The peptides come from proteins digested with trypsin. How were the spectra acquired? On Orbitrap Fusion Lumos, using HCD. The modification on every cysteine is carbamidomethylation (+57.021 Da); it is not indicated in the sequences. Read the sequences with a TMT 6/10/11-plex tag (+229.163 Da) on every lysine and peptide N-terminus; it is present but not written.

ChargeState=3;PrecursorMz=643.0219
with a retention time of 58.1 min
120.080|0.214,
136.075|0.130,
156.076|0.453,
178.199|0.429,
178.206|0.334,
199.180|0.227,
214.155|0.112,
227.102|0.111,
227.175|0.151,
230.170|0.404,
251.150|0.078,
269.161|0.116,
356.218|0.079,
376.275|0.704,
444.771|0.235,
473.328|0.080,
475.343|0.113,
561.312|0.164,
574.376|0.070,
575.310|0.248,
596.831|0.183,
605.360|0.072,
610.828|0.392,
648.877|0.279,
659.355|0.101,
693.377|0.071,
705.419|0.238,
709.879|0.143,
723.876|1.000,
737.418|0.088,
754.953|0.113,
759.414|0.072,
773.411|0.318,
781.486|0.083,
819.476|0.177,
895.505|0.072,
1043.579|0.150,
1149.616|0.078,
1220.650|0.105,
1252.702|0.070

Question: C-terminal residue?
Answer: It is histidine (H).

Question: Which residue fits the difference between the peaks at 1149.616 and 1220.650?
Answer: A residue mass of 71.037, that of alanine (A), matches the observed gap of 71.034.

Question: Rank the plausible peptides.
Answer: KWDTCAPEVILH (firm)

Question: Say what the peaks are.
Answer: 156.076 (y1), 269.161 (y2), 444.771 (b3^2+), 1149.616 (b5), 575.310 (b5^2+), 1220.650 (b6), 610.828 (b6^2+), 659.355 (b7^2+), 723.876 (b8^2+), 773.411 (b9^2+), 251.150 (y2-H2O), 230.170 (cleaved tag)

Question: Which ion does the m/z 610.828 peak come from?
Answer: The ion b6^2+ gives the peak at m/z 610.828; it corresponds to the first 6 residues (KWDTCA), charge 2+.